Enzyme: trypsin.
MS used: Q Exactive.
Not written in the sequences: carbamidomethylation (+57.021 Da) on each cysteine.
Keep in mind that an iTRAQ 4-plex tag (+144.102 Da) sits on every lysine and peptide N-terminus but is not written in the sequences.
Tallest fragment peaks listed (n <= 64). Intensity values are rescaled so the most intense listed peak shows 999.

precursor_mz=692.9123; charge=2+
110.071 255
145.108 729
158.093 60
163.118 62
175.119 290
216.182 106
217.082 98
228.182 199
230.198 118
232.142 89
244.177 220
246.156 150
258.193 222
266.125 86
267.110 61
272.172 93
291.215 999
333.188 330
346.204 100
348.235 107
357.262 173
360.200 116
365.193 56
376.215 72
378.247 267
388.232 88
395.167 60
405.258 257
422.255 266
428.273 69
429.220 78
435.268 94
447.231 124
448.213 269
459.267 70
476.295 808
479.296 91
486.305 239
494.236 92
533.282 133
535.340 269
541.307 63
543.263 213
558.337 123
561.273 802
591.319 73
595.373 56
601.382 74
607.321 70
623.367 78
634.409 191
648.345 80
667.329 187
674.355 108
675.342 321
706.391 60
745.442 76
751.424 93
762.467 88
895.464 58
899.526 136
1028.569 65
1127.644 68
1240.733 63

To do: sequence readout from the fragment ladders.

In neutral form, the 2+ precursor at m/z 692.9123 has a mass of 1383.810 Da.

y series, C-terminal residue first, counted from water plus a proton (19.018):
y1 291.215: +272.197 = K(+144.10)
y2 422.255: +131.040 = M
y3 535.340: +113.085 = L/I
y4 634.409: +99.069 = V
y5 762.467: +128.058 = Q
y6 899.526: +137.059 = H
y7 1028.569: +129.043 = E
y8 1127.644: +99.075 = V
How far from the last y ion to MH+? 257.17 = L/I with the terminal +144.10

Reading from the N-terminal end, the b series starts at a proton (1.007):
b1 258.193: +257.186 = L/I with the terminal +144.10
b2 357.262: +99.069 = V
b3 486.305: +129.043 = E
b4 623.367: +137.062 = H
b5 751.424: +128.057 = Q

Match: IVEHQVLMK, calculated mass 1383.815 Da. Telling L from I takes more than these masses.

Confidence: almost certain
Peak assignments: 110.071 = imm(H), 145.108 = tag ion, 230.198 = a1, 258.193 = b1, 291.215 = y1, 357.262 = b2, 365.193 = HQV internal, 376.215 = b5(2+), 395.167 = EHQ internal, 422.255 = y2, 486.305 = b3, 494.236 = VEHQ internal, 535.340 = y3, 595.373 = a4, 623.367 = b4, 634.409 = y4, 745.442 = y5-NH3, 751.424 = b5, 762.467 = y5, 899.526 = y6, 1028.569 = y7, 1127.644 = y8